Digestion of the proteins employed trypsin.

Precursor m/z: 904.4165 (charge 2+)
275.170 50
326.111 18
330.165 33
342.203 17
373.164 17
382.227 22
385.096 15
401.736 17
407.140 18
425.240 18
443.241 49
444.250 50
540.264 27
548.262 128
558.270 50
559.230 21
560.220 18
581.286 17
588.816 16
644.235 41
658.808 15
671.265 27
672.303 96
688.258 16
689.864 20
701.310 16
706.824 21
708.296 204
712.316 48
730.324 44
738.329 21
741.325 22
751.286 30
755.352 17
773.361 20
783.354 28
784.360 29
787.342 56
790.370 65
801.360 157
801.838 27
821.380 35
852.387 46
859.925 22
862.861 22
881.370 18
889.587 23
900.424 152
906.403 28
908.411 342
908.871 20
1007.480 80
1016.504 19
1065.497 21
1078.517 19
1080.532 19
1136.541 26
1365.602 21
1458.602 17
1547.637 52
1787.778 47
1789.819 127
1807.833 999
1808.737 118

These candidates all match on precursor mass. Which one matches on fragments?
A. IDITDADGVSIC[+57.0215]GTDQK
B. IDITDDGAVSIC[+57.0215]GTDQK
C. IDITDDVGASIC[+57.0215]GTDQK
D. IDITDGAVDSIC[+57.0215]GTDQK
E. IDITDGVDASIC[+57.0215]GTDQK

B, peptide IDITDDGAVSIC[+57.0215]GTDQK.

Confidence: very strong
Assigned peaks: 275.170 is y2, 330.165 is internal DIT, 342.203 is b3, 425.240 is b4-H2O, 443.241 is b4, 540.264 is b5-H2O, 548.262 is y5, 558.270 is b5, 708.296 is y6, 712.316 is b7-H2O, 730.324 is b7, 773.361 is a8, 783.354 is b8-H2O, 790.370 is y15 2+, 801.360 is b8, 821.380 is y7, 900.424 is b9, 908.411 is y8, 1007.480 is y9, 1078.517 is y10, 1365.602 is y13, 1807.833 is p